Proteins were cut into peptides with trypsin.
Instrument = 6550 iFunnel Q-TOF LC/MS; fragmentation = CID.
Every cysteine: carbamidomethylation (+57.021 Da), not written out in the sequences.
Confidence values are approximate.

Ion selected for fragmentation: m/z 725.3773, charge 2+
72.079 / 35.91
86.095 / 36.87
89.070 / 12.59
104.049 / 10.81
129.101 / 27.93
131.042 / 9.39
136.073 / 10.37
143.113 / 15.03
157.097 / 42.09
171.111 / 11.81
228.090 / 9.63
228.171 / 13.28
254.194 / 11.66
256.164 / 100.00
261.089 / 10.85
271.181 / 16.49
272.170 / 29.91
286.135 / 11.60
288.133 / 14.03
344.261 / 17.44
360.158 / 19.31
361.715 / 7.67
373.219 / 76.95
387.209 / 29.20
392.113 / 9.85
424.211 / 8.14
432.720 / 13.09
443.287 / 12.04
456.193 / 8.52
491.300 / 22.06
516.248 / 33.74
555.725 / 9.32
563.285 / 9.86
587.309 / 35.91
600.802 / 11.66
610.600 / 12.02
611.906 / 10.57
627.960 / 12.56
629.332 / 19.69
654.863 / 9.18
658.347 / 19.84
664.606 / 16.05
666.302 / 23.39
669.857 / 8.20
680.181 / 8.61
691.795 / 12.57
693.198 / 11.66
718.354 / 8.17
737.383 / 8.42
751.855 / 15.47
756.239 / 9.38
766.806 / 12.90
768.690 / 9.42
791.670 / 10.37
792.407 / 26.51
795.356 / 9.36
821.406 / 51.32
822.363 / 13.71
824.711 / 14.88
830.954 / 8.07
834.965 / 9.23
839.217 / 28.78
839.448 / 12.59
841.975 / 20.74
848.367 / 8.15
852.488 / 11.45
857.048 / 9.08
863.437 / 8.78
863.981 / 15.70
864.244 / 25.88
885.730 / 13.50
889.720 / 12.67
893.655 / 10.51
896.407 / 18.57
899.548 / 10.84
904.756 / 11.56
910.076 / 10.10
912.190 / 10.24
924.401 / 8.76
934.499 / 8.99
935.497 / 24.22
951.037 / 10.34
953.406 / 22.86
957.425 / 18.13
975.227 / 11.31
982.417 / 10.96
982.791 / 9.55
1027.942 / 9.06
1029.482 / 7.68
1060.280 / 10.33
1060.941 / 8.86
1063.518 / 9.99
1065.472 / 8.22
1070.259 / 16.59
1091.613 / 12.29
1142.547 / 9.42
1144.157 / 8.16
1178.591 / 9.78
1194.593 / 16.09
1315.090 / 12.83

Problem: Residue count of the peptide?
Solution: Peptide length = 12 residues.

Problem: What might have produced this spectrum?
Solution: (carb)-IVMELYADVTPR (fairly confident)

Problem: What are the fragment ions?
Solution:
72.079 → Imm-V
86.095 → Imm-L/I
129.101 → a1
136.073 → Imm-Y
157.097 → b1
228.171 → a2
256.164 → b2
272.170 → y2
360.158 → internal-VME
373.219 → y3
387.209 → b3
516.248 → b4
587.309 → y5
629.332 → b5
658.347 → y6
792.407 → b6
821.406 → y7
863.437 → b7
934.499 → y8
1178.591 → b10
1194.593 → y10

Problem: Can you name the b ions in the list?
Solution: b1, b2, b3, b4, b5, b6, b7 and b10.

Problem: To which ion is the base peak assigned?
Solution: What appears at m/z 256.164 is b2, namely the first 2 residues (IV), charge 1+.